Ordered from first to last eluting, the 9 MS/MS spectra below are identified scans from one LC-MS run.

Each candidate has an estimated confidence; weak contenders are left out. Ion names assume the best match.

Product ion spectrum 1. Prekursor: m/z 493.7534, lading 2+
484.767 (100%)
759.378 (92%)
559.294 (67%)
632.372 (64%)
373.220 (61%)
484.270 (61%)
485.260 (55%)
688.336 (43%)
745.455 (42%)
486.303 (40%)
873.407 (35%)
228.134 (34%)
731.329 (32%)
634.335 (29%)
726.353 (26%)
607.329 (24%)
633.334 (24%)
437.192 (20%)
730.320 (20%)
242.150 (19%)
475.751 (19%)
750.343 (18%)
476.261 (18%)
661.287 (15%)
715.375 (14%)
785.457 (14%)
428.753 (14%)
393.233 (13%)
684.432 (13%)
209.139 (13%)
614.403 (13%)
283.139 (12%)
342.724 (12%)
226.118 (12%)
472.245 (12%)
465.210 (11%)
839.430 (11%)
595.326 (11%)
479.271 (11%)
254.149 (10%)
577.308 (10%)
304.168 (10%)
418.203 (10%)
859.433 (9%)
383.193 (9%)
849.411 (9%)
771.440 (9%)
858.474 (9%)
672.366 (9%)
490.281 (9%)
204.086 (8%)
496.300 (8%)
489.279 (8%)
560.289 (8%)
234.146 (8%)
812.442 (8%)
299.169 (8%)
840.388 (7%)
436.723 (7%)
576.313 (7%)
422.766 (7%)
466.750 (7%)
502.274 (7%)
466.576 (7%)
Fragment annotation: 502.274 -> y5, 559.294 -> y6, 688.336 -> y7, 759.378 -> y8, 873.407 -> y9, 228.134 -> b2, 299.169 -> b3
Assignment: INAEGGVNGR
Assignment confidence: 99%
Modified residues: none
Theoretical neutral mass: 985.4941 Da
Share of listed intensity explained: 21%
Cleavages seen: 5 of 9
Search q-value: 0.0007
Order not fixed by the main ion series: G6-R10

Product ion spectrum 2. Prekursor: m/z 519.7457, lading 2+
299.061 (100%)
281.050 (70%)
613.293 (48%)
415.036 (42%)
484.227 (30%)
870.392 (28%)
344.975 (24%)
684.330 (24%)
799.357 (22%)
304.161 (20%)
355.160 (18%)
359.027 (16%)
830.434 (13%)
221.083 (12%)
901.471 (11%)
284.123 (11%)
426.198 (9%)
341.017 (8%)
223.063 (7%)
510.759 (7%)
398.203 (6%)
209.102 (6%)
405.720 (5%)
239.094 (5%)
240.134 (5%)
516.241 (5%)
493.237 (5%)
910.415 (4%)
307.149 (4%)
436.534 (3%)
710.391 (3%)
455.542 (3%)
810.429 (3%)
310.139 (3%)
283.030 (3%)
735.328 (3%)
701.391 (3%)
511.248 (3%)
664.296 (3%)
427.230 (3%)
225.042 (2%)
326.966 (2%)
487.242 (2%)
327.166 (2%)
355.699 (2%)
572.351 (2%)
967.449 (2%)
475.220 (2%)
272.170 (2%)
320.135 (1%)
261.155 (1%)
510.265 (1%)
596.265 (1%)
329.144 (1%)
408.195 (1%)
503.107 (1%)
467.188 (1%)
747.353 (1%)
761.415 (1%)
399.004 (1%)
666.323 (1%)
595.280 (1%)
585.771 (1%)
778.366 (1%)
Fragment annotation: 304.161 -> y2, 516.241 -> y4, 613.293 -> y5, 307.149 -> y5++, 329.144 -> b3, 426.198 -> b4, 735.328 -> b7, 595.280 -> y5-H2O, 596.265 -> y5-NH3, 398.203 -> a4
Assignment: EQAPPDPER
Assignment confidence: 85%
Modified residues: none
Theoretical neutral mass: 1037.4778 Da
Share of listed intensity explained: 16%
Cleavages seen: 4 of 8
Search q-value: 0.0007
Order not fixed by the main ion series: E1-A3, D6-P7, E8-R9

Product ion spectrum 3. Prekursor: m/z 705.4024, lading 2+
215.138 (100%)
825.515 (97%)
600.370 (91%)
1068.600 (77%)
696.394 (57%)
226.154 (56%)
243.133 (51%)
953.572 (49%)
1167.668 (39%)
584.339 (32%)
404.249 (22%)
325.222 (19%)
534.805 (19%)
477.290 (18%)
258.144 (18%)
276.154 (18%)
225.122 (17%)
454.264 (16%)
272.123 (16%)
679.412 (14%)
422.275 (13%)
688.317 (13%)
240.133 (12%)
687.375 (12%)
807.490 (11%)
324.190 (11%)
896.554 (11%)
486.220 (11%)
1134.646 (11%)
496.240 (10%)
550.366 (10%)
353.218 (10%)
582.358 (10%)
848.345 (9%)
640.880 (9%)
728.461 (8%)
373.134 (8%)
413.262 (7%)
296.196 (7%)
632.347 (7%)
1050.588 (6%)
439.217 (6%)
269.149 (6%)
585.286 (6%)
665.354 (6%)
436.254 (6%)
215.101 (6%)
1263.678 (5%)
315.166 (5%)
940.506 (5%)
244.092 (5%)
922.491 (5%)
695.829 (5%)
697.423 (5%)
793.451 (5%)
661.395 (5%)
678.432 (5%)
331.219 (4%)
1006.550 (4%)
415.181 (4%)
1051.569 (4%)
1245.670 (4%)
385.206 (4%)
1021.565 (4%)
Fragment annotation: 276.154 -> y2, 404.249 -> y3, 600.370 -> y5, 728.461 -> y6, 825.515 -> y7, 413.262 -> y7++, 896.554 -> y8, 953.572 -> y9, 477.290 -> y9++, 1068.600 -> y10, 534.805 -> y10++, 1167.668 -> y11, 584.339 -> y11++, 640.880 -> y12++, 243.133 -> b2, 585.286 -> b6, 1006.550 -> b10, 1134.646 -> b11, 1263.678 -> b12, 632.347 -> b12++, 258.144 -> y2-H2O, 582.358 -> y5-H2O, 1050.588 -> y10-H2O, 1051.569 -> y10-NH3, 225.122 -> b2-H2O, 324.190 -> b3-H2O, 439.217 -> b4-H2O, 496.240 -> b5-H2O, 1245.670 -> b12-H2O, 215.138 -> a2, 696.394 -> precursor-H2O++, 215.101 -> internal VD, 226.154 -> internal PK, 244.092 -> internal DGA, 272.123 -> internal VDG, 325.222 -> internal KPV, 385.206 -> internal LVDG, 422.275 -> internal PKPV, 454.264 -> internal PVKE, 550.366 -> internal PKPVK, 679.412 -> internal PKPVKE
Assignment: ELVDGAPKPVKEK
Assignment confidence: 99%
Modified residues: none
Theoretical neutral mass: 1408.7926 Da
Share of listed intensity explained: 86%
Cleavages seen: 11 of 12
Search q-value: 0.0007
Order not fixed by the main ion series: P9-V10

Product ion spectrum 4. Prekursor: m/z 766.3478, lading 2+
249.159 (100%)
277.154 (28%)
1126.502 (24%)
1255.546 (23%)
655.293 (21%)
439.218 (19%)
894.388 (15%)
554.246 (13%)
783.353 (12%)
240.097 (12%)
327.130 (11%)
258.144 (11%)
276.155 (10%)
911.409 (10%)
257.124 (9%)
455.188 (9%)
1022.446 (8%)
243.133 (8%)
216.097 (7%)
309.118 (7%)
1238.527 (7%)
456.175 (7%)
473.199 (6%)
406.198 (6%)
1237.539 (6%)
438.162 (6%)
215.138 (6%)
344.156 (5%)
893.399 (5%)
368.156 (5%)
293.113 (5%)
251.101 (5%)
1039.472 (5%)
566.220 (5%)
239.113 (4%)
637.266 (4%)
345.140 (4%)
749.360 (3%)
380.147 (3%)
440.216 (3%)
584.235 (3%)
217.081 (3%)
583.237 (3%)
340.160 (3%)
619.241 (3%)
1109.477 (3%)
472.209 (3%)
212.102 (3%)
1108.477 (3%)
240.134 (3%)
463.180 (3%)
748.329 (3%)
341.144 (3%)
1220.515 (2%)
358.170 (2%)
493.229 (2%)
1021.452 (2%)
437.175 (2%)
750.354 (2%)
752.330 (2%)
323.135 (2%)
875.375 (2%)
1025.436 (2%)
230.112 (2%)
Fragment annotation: 276.155 -> y2, 439.218 -> y3, 554.246 -> y4, 655.293 -> y5, 783.353 -> y6, 911.409 -> y7, 1039.472 -> y8, 1126.502 -> y9, 1255.546 -> y10, 277.154 -> b2, 406.198 -> b3, 493.229 -> b4, 258.144 -> y2-H2O, 893.399 -> y7-H2O, 894.388 -> y7-NH3, 1021.452 -> y8-H2O, 1022.446 -> y8-NH3, 1109.477 -> y9-NH3, 1237.539 -> y10-H2O, 1238.527 -> b10-H2O, 249.159 -> a2, 212.102 -> internal QT-H2O, 215.138 -> internal LE-CO, 216.097 -> internal SQ, 217.081 -> internal ES, 230.112 -> internal QT, 243.133 -> internal LE, 257.124 -> internal QQ, 293.113 -> internal YE, 327.130 -> internal ESQ-H2O, 340.160 -> internal QQT-H2O, 344.156 -> internal SQQ, 345.140 -> internal ESQ, 358.170 -> internal QQT, 380.147 -> internal TDY, 473.199 -> internal ESQQ
Assignment: YLESQQQTDYEK
Assignment confidence: 99%
Modified residues: none
Theoretical neutral mass: 1530.6838 Da
Share of listed intensity explained: 79%
Cleavages seen: 9 of 11
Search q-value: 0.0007
Order not fixed by the main ion series: Y1-L2, E11-K12

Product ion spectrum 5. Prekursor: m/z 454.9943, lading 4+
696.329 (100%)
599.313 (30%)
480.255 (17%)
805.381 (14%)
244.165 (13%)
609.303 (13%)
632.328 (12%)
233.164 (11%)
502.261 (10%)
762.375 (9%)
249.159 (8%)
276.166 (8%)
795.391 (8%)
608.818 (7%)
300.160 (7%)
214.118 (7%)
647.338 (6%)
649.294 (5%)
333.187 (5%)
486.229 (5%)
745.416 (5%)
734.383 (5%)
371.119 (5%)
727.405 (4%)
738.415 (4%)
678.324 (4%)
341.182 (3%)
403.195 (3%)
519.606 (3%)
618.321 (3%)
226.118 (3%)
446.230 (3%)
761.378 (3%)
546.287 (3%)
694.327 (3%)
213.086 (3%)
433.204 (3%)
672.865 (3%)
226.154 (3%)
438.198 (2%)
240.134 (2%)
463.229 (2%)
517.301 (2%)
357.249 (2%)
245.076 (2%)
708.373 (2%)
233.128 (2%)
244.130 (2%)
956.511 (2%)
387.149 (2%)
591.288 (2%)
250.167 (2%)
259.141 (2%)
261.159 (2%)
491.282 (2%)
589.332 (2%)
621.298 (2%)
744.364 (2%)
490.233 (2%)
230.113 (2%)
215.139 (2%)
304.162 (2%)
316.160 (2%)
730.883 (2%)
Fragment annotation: 276.166 -> y2, 502.261 -> y4, 599.313 -> y5, 300.160 -> y5++, 727.405 -> y6, 956.511 -> y8, 608.818 -> y10++, 672.865 -> y11++, 519.606 -> y13+++, 261.159 -> b2, 259.141 -> y2-NH3, 341.182 -> b6-NH3++, 233.164 -> a2, 618.321 -> internal PYTQK
Assignment: IFPDKPYTQKPPETR
Assignment confidence: 99%
Modified residues: none
Theoretical neutral mass: 1815.9519 Da
Share of listed intensity explained: 23%
Cleavages seen: 8 of 14
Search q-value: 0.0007
Order not fixed by the main ion series: I1-F2, P3-D4, P6-Y7, T8-Q9, P12-E13, T14-R15

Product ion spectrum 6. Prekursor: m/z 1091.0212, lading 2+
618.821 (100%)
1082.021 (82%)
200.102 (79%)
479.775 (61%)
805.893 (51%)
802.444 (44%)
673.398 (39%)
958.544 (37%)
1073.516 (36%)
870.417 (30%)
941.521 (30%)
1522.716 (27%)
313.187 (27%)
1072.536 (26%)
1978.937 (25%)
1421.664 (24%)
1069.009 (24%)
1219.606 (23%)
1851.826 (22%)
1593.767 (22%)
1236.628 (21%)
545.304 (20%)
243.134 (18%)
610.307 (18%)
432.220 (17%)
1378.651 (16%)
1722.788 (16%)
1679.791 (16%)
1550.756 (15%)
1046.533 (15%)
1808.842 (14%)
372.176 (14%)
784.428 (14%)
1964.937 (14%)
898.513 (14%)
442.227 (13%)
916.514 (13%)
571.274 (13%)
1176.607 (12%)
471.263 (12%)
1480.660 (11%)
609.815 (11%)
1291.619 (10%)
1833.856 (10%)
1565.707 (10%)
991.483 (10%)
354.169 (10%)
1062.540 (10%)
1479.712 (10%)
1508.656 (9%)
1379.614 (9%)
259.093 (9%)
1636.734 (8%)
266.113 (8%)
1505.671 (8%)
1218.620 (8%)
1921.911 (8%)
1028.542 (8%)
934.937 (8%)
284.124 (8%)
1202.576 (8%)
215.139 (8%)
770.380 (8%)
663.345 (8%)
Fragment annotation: 432.220 -> y3, 545.304 -> y4, 673.398 -> y5, 802.444 -> y6, 958.544 -> y7, 1236.628 -> y9, 618.821 -> y9++, 770.380 -> y12++, 805.893 -> y13++, 870.417 -> y14++, 934.937 -> y15++, 991.483 -> y16++, 200.102 -> b2, 313.187 -> b3, 442.227 -> b4, 571.274 -> b5, 1379.614 -> b12, 1508.656 -> b13, 1636.734 -> b14, 784.428 -> y6-H2O, 941.521 -> y7-NH3, 1218.620 -> y9-H2O, 1219.606 -> y9-NH3, 609.815 -> y9-H2O++, 610.307 -> y9-NH3++, 1421.664 -> y11-NH3, 1522.716 -> y12-NH3, 1593.767 -> y13-NH3, 1722.788 -> y14-NH3, 1851.826 -> y15-NH3, 1964.937 -> y16-NH3, 1480.660 -> a13, 1082.021 -> precursor-H2O++, 215.139 -> internal IE-CO, 243.134 -> internal IE, 259.093 -> internal EE, 354.169 -> internal IEE-H2O, 372.176 -> internal IEE
Assignment: AQIEEATSDYDREKLQER
Assignment confidence: 99%
Modified residues: none
Theoretical neutral mass: 2180.0346 Da
Share of listed intensity explained: 70%
Cleavages seen: 11 of 17
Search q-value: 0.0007
Order not fixed by the main ion series: A1-Q2, T7-D9, Y10-D11, Q16-R18

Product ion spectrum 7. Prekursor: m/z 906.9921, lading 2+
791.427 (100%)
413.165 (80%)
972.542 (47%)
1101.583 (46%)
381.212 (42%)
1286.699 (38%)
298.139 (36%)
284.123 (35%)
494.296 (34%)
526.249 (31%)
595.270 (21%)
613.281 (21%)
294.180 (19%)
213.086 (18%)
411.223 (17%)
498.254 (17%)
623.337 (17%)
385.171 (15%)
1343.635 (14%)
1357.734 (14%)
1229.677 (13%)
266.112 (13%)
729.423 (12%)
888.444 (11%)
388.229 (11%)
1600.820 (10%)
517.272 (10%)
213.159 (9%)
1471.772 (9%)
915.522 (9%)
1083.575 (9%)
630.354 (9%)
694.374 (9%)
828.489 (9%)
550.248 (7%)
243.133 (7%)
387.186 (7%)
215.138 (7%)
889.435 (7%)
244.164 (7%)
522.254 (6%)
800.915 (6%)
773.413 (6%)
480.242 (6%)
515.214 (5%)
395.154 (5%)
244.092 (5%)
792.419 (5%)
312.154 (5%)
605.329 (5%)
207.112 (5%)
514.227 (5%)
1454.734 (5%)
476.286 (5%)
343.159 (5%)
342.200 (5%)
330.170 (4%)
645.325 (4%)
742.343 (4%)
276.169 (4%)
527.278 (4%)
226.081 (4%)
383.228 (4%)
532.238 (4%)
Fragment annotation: 388.229 -> y3, 517.272 -> y4, 630.354 -> y5, 729.423 -> y6, 828.489 -> y7, 915.522 -> y8, 972.542 -> y9, 1101.583 -> y10, 1229.677 -> y11, 1286.699 -> y12, 1357.734 -> y13, 1471.772 -> y14, 1600.820 -> y15, 800.915 -> y15++, 213.159 -> b2, 342.200 -> b3, 527.278 -> b5, 1083.575 -> y10-H2O, 343.159 -> internal VEN
Assignment: IVENAGKEGSVVIENVR
Assignment confidence: 99%
Modified residues: none
Theoretical neutral mass: 1811.9741 Da
Share of listed intensity explained: 28%
Cleavages seen: 13 of 16
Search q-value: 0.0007
Order not fixed by the main ion series: I1-V2, N15-R17

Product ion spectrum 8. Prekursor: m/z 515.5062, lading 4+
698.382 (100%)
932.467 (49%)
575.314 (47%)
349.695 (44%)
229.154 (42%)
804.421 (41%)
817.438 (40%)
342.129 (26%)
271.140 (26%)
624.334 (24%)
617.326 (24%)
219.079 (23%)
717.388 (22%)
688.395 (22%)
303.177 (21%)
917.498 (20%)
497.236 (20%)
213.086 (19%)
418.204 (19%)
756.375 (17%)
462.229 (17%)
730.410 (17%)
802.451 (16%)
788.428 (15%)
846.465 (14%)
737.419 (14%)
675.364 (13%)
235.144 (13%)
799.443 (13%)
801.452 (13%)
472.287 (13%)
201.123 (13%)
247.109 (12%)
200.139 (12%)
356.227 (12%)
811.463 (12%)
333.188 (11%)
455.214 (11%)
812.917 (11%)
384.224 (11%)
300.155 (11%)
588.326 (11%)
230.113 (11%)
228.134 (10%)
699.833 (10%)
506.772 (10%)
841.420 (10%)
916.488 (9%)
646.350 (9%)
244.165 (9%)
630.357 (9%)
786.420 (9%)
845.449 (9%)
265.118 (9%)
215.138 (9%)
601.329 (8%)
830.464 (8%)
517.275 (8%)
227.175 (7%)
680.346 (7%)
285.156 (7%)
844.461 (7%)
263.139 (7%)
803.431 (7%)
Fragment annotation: 303.177 -> y3, 418.204 -> y4, 517.275 -> y5, 630.357 -> y6, 717.388 -> y7, 788.428 -> y8, 699.833 -> y13++, 756.375 -> y14++, 812.917 -> y15++
Assignment: GDYVILDKDDHASIVDGAR
Assignment confidence: 99%
Modified residues: none
Theoretical neutral mass: 2058.0018 Da
Share of listed intensity explained: 12%
Cleavages seen: 9 of 18
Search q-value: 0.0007
Order not fixed by the main ion series: G1-V4, D7-H11, G17-R19

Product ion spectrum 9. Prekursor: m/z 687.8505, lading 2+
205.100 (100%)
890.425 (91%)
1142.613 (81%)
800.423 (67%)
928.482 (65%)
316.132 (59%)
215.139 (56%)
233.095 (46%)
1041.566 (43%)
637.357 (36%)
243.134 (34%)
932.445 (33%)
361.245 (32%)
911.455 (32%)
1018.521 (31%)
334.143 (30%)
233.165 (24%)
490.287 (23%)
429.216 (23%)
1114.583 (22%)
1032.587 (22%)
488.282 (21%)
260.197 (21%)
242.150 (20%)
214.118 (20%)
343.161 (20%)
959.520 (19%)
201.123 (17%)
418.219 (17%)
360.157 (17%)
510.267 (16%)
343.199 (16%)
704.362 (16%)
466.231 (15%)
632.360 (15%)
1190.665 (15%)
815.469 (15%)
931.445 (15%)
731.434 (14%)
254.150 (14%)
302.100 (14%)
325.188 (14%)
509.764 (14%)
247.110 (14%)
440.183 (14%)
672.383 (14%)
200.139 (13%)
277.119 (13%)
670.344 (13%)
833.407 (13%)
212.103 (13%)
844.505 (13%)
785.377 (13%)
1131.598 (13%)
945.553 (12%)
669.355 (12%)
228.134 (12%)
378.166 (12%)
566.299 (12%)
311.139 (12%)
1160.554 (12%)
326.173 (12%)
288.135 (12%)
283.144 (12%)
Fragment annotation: 260.197 -> y2, 361.245 -> y3, 490.287 -> y4, 637.357 -> y5, 800.423 -> y6, 928.482 -> y7, 1041.566 -> y8, 1142.613 -> y9, 233.095 -> b2, 334.143 -> b3, 911.455 -> y7-NH3, 316.132 -> b3-H2O, 429.216 -> b4-H2O, 205.100 -> a2, 215.139 -> internal TL, 242.150 -> internal LQ, 277.119 -> internal FE, 283.144 -> internal YF-CO, 311.139 -> internal YF, 325.188 -> internal TLQ-H2O, 343.199 -> internal TLQ, 360.157 -> internal FET-H2O, 378.166 -> internal FET, 440.183 -> internal YFE
Assignment: TMTLQYFETLK
Assignment confidence: 99%
Modified residues: none
Theoretical neutral mass: 1373.6901 Da
Share of listed intensity explained: 53%
Cleavages seen: 8 of 10
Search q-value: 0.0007
Order not fixed by the main ion series: T1-M2, L10-K11

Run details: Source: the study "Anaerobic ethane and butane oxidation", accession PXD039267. Conditions of this sample: organism: enrichment culture dominated by Candidatus Alkanivorans nitratireducens; material: enrichment culture cells; treatment: butane and nitrate; time: Phase 2 (nitrite reduction after nitrate depletion); setting: anaerobic bioreactor. Peptides were produced with trypsin as the protease. Instrument: Q Exactive (fragmentation by HCD).